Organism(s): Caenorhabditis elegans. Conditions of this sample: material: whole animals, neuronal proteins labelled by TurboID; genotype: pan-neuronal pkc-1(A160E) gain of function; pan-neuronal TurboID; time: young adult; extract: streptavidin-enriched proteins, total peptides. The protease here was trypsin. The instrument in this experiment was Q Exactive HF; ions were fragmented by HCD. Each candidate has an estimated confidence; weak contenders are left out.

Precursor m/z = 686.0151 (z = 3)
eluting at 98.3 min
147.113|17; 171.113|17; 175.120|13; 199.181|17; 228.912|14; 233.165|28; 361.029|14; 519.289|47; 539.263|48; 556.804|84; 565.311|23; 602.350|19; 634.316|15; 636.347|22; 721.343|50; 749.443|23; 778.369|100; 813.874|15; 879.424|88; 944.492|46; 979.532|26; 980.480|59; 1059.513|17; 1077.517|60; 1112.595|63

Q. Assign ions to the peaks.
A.
- 175.120: y1 +R
- 519.289: y5
- 634.316: y6 +D
- 721.343: y7 +S
- 778.369: y8 +G
- 879.424: y9 +T
- 980.480: y10 +T
- 1077.517: y11 +P
- 539.263: y11(2+)
- 565.311: b5
- 636.347: b6 +A
- 749.443: b7 +L
- 979.532: b9 +TE
- 1059.513: y11-18

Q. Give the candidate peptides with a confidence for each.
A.
1. KFAAFALTEPTTGSDASSVR (0.99)

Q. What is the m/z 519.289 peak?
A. Assignment for m/z 519.289: y5, i.e. the last 5 residues (ASSVR), charge 1+.

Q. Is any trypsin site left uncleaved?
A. Count: 1. Location: after K1.

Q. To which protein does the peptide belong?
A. Very long-chain specific acyl-CoA dehydrogenase, mitochondrial (acdh-12, Q19057), residues 179 to 198.